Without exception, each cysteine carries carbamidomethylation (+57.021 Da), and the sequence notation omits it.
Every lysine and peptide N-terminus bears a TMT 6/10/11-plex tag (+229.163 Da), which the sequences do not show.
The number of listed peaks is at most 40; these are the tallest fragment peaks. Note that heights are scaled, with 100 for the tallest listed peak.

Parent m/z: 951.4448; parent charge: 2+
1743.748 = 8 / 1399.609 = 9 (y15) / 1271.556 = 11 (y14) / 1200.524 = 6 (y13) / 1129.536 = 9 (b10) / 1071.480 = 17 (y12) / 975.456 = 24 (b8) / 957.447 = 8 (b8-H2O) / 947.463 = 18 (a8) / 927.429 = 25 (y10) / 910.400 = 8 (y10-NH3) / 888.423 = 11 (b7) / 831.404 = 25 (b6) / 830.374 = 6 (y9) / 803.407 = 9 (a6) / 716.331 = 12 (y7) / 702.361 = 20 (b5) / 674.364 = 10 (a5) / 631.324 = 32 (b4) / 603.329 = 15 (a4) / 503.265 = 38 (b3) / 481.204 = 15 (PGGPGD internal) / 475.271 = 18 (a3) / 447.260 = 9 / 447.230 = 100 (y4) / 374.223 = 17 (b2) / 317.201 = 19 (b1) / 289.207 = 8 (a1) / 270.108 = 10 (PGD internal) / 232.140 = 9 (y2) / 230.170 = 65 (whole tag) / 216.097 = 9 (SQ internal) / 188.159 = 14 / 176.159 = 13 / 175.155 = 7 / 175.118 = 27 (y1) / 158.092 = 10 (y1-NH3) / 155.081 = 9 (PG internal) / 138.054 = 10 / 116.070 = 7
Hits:
* SGEQAEGSPGGPGDSQGR - high
Calculated mass: 1900.8714 Da; Error: +1.9 ppm; Cleavages seen: 14 of 17; Species: Homo sapiens; Observed mass: 1900.875 Da

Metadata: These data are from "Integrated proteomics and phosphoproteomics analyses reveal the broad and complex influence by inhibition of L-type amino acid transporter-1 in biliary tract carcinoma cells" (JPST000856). The sample was obtained from Homo sapiens. Sample conditions: strain: KKU-100; material: biliary tract cancer cells; extract: whole proteome. The digesting enzyme was trypsin. Acquisition was done on Q Exactive.